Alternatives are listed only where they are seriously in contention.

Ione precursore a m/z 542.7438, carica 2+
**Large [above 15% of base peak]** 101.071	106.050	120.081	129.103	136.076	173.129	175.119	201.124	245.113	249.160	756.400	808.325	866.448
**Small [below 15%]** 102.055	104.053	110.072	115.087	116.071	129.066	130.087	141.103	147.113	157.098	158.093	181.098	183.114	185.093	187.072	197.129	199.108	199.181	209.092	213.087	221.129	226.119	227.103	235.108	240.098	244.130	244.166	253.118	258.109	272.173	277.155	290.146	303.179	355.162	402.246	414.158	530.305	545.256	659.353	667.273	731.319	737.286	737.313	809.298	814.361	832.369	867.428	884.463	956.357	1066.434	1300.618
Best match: KDTEAGETFS
Probability: 85%
Not ruled out: something unlisted, 15%
Molecular formula: C45H69N11O20
Calculated mass: 1083.4720 Da
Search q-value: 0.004
Protein: Replication factor C subunit 1 (RFC1, P35251)
Position in protein: 243-252
Taxon: Homo sapiens
Specificity: one end was not made by the enzyme
Order not shown by the fragments: K1-D2, T3-A5, G6-E7
Assignments: 120.08 -> Imm-F, 106.05 -> y1, 814.36 -> b8-H2O, 253.12 -> y2, 102.06 -> Imm-E, 731.32 -> b7, 832.37 -> b8, 244.13 -> b2, 258.11 -> EAG internal, 240.10 -> EAG-H2O internal, 545.26 -> b5, 235.11 -> y2-H2O, 226.12 -> b2-H2O, 227.10 -> b2-NH3

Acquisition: Biological source: Homo sapiens. Sample conditions: strain: HCT116 RAD21-mAID-mClover OsTIR1; material: chromatin-bound protein immunoprecipitate. Digestion enzyme: trypsin. Instrument | Q Exactive. Where isotope peaks gave a fragment's charge, it was converted to its singly charged m/z.